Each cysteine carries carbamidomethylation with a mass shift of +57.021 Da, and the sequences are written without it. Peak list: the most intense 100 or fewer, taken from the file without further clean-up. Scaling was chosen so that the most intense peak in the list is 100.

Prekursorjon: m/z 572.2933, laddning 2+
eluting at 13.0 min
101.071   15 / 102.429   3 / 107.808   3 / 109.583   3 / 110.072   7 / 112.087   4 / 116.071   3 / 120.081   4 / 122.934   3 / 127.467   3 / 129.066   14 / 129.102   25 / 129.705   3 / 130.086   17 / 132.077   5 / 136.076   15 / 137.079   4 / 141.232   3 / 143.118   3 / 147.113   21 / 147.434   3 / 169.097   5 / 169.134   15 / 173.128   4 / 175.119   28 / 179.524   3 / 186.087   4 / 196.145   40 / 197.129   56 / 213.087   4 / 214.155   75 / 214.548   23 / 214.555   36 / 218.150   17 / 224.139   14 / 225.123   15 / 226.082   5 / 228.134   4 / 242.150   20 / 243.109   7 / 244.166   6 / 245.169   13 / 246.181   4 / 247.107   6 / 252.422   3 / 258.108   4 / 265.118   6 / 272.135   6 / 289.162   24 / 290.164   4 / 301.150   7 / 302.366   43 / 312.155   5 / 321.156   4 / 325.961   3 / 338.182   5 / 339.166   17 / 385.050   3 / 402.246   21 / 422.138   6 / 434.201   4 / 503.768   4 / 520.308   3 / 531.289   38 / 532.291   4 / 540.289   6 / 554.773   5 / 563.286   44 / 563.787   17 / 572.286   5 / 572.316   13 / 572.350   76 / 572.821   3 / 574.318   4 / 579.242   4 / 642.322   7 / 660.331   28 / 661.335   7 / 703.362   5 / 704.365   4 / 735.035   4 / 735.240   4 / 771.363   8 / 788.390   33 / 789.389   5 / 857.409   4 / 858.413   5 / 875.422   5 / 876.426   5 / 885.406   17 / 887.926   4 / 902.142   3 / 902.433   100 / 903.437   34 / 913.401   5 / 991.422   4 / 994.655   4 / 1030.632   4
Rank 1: QINQEELNR [99%]
Modifications: none
Calculated monoisotopic mass: 1142.5680 Da
Precursor mass error: +3.5 ppm
Explained intensity: 48%
Precursor neutral mass: 1142.572 Da
Assigned peaks: y1 at 175.12; y2 at 289.16; y3 at 402.25; y4 at 531.29; y5 at 660.33; y6 at 788.39; y7 at 902.43; b2 at 242.15; y2-NH3 at 272.14; y5-H2O at 642.32; y6-NH3 at 771.36; y7-NH3 at 885.41; b2-H2O at 224.14; b2-NH3 at 225.12; b3-H2O at 338.18; b3-NH3 at 339.17; a1 at 101.07; a2 at 214.16; precursor-H2O++ at 563.29; int(IN) at 228.13; int(NQ) at 243.11; int(QE) at 258.11; immonium R-NH3 at 112.09; y2 isotope at 290.16; y4 isotope at 532.29; precursor-H2O++ isotope at 563.79; y5 isotope at 661.34; y6 isotope at 789.39; y7 isotope at 903.44

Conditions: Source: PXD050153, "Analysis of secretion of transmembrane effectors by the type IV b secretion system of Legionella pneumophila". The biological material was derived from Legionella pneumophila. Enzyme used for proteolysis: trypsin. Acquired on Q Exactive with HCD.